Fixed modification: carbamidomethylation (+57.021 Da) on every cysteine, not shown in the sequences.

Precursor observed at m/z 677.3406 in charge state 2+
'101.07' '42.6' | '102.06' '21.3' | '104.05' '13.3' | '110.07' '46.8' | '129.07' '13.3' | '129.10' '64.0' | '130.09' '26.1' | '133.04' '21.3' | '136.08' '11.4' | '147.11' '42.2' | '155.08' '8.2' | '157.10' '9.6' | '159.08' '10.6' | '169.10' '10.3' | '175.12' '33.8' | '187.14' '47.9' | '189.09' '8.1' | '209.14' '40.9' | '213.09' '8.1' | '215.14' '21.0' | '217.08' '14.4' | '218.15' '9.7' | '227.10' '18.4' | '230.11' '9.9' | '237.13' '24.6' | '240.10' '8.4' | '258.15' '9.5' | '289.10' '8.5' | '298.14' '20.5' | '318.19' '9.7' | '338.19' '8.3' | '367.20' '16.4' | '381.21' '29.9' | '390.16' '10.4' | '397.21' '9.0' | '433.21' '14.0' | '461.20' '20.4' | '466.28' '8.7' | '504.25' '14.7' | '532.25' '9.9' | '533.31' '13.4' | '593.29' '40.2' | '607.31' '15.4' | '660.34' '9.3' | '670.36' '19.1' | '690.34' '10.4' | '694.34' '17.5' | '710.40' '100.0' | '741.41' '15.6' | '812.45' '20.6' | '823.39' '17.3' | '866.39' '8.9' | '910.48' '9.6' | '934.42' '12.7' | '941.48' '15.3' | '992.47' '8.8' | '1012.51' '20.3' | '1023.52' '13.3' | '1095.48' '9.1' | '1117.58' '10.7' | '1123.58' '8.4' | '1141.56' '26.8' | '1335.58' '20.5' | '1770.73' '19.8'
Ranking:
  DTIQADPHTVTR	85%
Modified residues: none; Formula: C56H92N18O21; Theoretical neutral mass: 1352.6684 Da; Bond coverage: 3 of 11; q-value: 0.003; Neutral mass: 1352.667 Da
Identified fragments: y1 175.12 | y6 710.40 | b2 217.08 | y9-NH3^2+ 504.25 | a2 189.09 | imm. Q 101.07 | imm. H 110.07

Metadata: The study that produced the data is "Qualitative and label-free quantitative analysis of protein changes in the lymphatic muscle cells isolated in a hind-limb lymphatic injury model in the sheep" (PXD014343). In terms of species, the sample is from Ovis aries. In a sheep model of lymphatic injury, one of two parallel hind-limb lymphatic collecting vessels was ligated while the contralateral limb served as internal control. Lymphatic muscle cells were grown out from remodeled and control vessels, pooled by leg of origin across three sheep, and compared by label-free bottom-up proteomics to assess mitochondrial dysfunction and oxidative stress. The sample: material: primary lymphatic muscle cells (cultured); medium: DMEM high glucose with 10% fetal bovine serum; pooling: cells pooled from three sheep by leg of origin. The protease used was trypsin. The instrument was Q Exactive.